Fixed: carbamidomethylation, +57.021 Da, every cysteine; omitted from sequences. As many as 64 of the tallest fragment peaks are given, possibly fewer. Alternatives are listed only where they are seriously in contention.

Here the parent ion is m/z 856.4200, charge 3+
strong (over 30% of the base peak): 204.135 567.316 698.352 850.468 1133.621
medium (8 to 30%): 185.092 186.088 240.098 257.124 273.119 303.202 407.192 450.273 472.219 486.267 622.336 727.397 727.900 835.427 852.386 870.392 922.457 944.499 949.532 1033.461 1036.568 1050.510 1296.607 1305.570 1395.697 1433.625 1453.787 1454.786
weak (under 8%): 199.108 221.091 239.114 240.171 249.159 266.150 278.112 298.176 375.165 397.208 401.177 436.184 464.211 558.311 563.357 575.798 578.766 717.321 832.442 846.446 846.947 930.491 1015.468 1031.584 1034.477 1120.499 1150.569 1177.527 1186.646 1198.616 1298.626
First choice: YGGPPPDSVYSGQQPSVGTEIFVGK at M+1
Match probability: 90%
Next best: none in contention
Modified residues: none | Cleavages seen: 17 of 24 | Protein match: Heterogeneous nuclear ribonucleoprotein Q (SYNCRIP, O60506) | Species: Homo sapiens | Precursor neutral mass: 2566.238 Da (M+1 peak) | Stretches of unproven order: Y1-G2, P6-V9, G18-E20, G24-K25
Assigned peaks:
185.092,int. PS
186.088,int. GQ
204.135,y2
221.091,b2
257.124,int. QQ
273.119,int. SGQ
278.112,b3
303.202,y3
375.165,b4
401.177,int. SGQQ
407.192,int. PPPD
436.184,int. YSGQ
450.273,y4
472.219,b5
558.311,y11-H2O++
563.357,y5
567.316,y11++
622.336,y12-H2O++
832.442,y8-H2O
850.468,y8
852.386,b9-H2O
870.392,b9
949.532,y9
1015.468,b10-H2O
1033.461,b10
1036.568,y10
1120.499,b11
1133.621,y11
1177.527,b12
1305.570,b13
1433.625,b14

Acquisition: The specimen is from Homo sapiens. The erythroleukemia cell lines K562 and UT7 were analysed alongside, and each sample was split into SCX fractions. The sample: material: cord blood-derived erythroid cells; fraction: SCX fraction 2; method: Q Exactive, label-free. Proteolysis was carried out with trypsin. MS/MS fragmentation: HCD.